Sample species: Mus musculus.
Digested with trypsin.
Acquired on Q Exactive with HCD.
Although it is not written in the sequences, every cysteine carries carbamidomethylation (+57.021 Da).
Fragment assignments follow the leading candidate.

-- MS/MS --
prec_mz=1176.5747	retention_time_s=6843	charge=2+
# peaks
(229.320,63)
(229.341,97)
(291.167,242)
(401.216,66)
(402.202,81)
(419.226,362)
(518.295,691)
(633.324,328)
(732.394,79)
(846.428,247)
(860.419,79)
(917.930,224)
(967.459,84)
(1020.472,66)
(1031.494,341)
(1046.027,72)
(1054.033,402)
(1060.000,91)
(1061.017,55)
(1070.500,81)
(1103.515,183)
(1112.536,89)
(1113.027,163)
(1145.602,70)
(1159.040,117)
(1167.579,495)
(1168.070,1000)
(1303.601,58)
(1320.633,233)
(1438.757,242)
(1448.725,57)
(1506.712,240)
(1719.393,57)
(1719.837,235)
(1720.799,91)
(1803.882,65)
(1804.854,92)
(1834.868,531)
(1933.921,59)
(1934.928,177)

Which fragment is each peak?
{"y3 +GSK": 291.167, "y4 +Q": 419.226, "y5 +V": 518.295, "y6 +D": 633.324, "y7 +V": 732.394, "y8 +N": 846.428, "y10 +LW": 1145.602, "y12 +RH": 1438.757, "y15 +SYD": 1803.882, "y18^2 +SSI": 1046.027, "b9": 1070.500, "b11 +HL": 1320.633, "b12 +W": 1506.712, "b14 +NV": 1719.837, "b14^2": 860.419, "b15 +D": 1834.868, "b15^2": 917.930, "b16 +V": 1933.921, "b16^2": 967.459, "b17^2 +Q": 1031.494, "b18^2 +G": 1060.000, "b19^2 +S": 1103.515, "y4-H2O": 401.216, "y4-NH3": 402.202, "b11-NH3": 1303.601, "precursor-H2O^2": 1167.579, "precursor-NH3^2": 1168.070}

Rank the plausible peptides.
FNSSISYDRHLWNVDVQGSK [very strong, 99%]

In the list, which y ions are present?
y3, y4, y5, y6, y7, y8, y10, y12, y15 and y18.

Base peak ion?
Peak at m/z 1168.070, assigned precursor-NH3^2: the whole peptide after loss of ammonia.

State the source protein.
Argininosuccinate lyase (Asl, Q91YI0), residues 24 to 43.